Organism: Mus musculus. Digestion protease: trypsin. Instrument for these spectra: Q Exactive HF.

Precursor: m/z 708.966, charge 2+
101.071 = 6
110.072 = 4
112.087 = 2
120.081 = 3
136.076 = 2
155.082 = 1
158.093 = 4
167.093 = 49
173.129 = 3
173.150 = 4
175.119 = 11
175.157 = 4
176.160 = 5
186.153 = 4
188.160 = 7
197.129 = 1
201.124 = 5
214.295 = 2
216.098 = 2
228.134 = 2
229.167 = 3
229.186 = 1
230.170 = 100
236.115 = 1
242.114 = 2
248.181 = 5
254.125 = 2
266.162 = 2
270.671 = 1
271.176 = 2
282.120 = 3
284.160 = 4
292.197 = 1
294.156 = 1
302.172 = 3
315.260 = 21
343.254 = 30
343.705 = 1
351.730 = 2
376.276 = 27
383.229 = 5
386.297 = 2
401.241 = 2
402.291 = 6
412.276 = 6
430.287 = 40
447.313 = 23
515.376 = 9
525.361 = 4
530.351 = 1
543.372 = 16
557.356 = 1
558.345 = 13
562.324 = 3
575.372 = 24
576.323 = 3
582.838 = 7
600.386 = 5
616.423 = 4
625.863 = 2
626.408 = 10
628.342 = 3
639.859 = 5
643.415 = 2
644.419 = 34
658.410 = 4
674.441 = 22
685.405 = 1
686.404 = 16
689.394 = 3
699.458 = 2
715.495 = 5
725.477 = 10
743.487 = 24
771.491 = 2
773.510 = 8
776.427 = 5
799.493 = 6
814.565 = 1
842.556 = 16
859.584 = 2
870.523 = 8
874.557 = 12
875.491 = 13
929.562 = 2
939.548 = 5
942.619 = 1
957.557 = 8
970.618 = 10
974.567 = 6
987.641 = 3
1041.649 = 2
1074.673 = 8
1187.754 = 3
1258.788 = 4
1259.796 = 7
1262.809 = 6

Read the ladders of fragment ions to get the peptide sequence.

The precursor appears at m/z 708.966 with charge 2+; its neutral mass is 1415.917 Da.

y series, reading in from the C-terminus, initial value water plus a proton (19.018):
y1 376.276: +357.258 = K(+229.16)
y2 447.313: +71.037 = A
y3 575.372: +128.059 = Q
y4 674.441: +99.069 = V
y5 773.510: +99.069 = V
y6 874.557: +101.047 = T
y7 987.641: +113.084 = L/I
y8 1074.673: +87.032 = S
The gap from the last y ion to the whole peptide (MH+) is 342.25, which corresponds to L/I with the terminal +229.16

b fragments, read from the N-terminus, starting with one proton (1.007):
b1 343.254: +342.247 = L/I with the terminal +229.16
b2 430.287: +87.033 = S
b3 543.372: +113.085 = L/I
b4 644.419: +101.047 = T
b5 743.487: +99.068 = V
b6 842.556: +99.069 = V
b7 970.618: +128.062 = Q
b8 1041.649: +71.031 = A
From: last b ion; to: whole peptide (MH+ - H2O); difference: 357.27 = K(+229.16)

Spectrum assigned to (tmt)-LSITVVQAK(tmt) (calc. 1415.912 Da). Note that the steps do not separate L from I.

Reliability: 99%
Peak assignments:
101.071  imm Q
173.129  int SI-CO
201.124  int SI
228.134  int VQ
230.170  tag ion
284.160  int SIT-H2O
302.172  int SIT
315.260  a1
343.254  b1
376.276  y1
401.241  int SITV
402.291  a2
412.276  b2-H2O
430.287  b2
447.313  y2
515.376  a3
525.361  b3-H2O
543.372  b3
558.345  y3-NH3
575.372  y3
616.423  a4
626.408  b4-H2O
644.419  b4
674.441  y4
715.495  a5
725.477  b5-H2O
743.487  b5
773.510  y5
814.565  a6
842.556  b6
874.557  y6
942.619  a7
970.618  b7
987.641  y7
1041.649  b8
1074.673  y8